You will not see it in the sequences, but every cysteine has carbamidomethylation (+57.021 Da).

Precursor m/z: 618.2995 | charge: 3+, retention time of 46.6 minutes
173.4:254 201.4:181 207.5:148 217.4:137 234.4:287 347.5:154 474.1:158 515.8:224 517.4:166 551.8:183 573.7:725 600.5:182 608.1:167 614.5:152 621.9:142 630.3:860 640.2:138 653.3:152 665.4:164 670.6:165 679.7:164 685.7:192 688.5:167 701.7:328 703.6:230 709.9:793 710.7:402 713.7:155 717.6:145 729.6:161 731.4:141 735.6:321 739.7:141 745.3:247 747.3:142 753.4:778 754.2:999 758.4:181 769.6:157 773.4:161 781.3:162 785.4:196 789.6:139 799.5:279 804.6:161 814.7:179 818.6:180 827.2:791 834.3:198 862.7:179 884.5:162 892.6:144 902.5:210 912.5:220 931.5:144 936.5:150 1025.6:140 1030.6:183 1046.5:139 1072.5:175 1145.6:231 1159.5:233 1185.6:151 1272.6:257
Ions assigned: 515.8 = y9^2; 517.4 = y5; 551.8 = y14^3; 573.7 = y10^2; 630.3 = y11^2; 688.5 = b12-18^2; 709.9 = y12^2; 753.4 = y13^2; 754.2 = b13^2; 827.2 = y14^2; 862.7 = y15^2; 902.5 = y8; 1030.6 = y9; 1145.6 = y10
Ranking:
- EAFSCIDQNRDGIISK (prob. 99%)
Modifications: only the fixed ones | Molecular formula: C77H125N23O28S | Monoisotopic mass: 1851.8785 Da | Intensity explained: 41% | Backbone bonds with an ion: 10 of 15 | Protein: Myosin regulatory light chain 2, atrial isoform (MYL7, A0A6J0UJ33) | Residues: 36-51 | Organism: Pogona vitticeps | Observed mass: 1851.877 Da | Order not fixed by the main ion series: N9-D11, G12-I13, I14-K16

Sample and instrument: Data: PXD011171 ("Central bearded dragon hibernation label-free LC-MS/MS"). Origin (species): Pogona vitticeps. Enzyme used for proteolysis: trypsin. Spectrometer: Orbitrap Fusion Lumos. Fragments were measured at unit resolution, so match them within 0.5 m/z.